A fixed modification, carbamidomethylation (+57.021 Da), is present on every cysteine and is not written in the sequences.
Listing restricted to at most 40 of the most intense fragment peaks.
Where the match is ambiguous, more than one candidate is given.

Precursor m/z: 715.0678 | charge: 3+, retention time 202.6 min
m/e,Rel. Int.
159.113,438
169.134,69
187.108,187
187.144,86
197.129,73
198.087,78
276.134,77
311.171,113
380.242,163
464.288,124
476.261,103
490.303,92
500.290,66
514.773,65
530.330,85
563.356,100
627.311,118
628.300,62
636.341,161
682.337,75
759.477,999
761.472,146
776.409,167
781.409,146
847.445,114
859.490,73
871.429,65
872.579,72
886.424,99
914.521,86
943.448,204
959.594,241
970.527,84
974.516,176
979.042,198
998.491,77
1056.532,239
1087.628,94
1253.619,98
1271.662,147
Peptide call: SVEGDRELGLQSLPVVFGIK (prob. 0.99)
Modified residues: none
Chemical formula: C96H159N25O30
Calculated monoisotopic mass: 2142.1685 Da
Precursor mass error: +6.1 ppm
Matched intensity: 61%
Bond coverage: 10 of 19
Measured neutral mass: 2142.182 Da
Annotated peaks:
y(3)²⁺	159.113
internal PV-CO	169.134
b(2)	187.108
internal PV	197.129
y(7)²⁺	380.242
y(4)	464.288
internal PVVFG	500.290
y(5)	563.356
b(12)-H2O²⁺	627.311
y(7)	759.477
b(8)	886.424
y(17)²⁺	914.521
b(9)	943.448
y(9)	959.594
y(18)-NH3²⁺	970.527
y(18)²⁺	979.042
b(10)	1056.532
b(12)-H2O	1253.619
Probably co-isolated: FQPVNVGEPSIDDTIEILR/3 at m/z 714.71, with b(2) 276.134, y(4) 530.330, y(7) 859.490, b(8) 871.429, y(8) 974.516

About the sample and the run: Conditions of this sample: organism: Synechococcus; treatment: cyanophage infection. Digestion was done with trypsin. Acquired on Q Exactive with HCD.